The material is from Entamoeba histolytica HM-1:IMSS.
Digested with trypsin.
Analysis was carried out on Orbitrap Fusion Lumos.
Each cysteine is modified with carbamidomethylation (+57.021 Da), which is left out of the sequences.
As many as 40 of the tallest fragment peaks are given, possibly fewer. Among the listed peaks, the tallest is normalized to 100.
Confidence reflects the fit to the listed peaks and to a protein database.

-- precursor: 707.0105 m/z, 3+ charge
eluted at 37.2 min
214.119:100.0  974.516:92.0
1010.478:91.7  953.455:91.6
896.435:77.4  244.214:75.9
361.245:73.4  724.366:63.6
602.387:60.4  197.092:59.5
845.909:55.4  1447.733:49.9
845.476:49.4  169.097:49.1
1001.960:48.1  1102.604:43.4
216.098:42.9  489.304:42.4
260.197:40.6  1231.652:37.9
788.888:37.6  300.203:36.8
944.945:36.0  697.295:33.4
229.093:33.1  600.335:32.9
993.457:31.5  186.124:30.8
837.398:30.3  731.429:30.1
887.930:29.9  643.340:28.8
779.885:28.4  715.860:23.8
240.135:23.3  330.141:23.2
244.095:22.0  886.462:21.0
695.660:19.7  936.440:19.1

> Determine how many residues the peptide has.
Peptide length = 18 residues.

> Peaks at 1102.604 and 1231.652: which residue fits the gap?
Between the peaks lies a gap of 129.048, matching glutamate (E), for which the residue mass is 129.043.

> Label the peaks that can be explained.
260.197 is y2; 361.245 is y3; 489.304 is y4; 602.387 is y5; 731.429 is y6; 845.476 is y7; 974.516 is y8; 1102.604 is y9; 1231.652 is y10; 1447.733 is y12; 724.366 is y12++; 788.888 is y13++; 845.909 is y14++; 896.435 is y15++; 953.455 is y16++; 1010.478 is y17++; 214.119 is b2; 715.860 is y12-NH3++; 779.885 is y13-H2O++; 837.398 is y14-NH3++; 887.930 is y15-NH3++; 944.945 is y16-NH3++; 1001.960 is y17-NH3++; 197.092 is b2-NH3; 186.124 is a2; 216.098 is int NT; 229.093 is int NN; 244.095 is int NE; 330.141 is int NNT

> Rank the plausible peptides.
{"VNNTNESEEKENEIQTLK": "high, 99%"}

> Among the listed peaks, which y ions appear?
y2, y3, y4, y5, y6, y7, y8, y9, y10, y12, y13, y14, y15, y16 and y17.

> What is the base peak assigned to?
At m/z 214.119 the ion is b2, which denotes the first 2 residues (VN), charge 1+.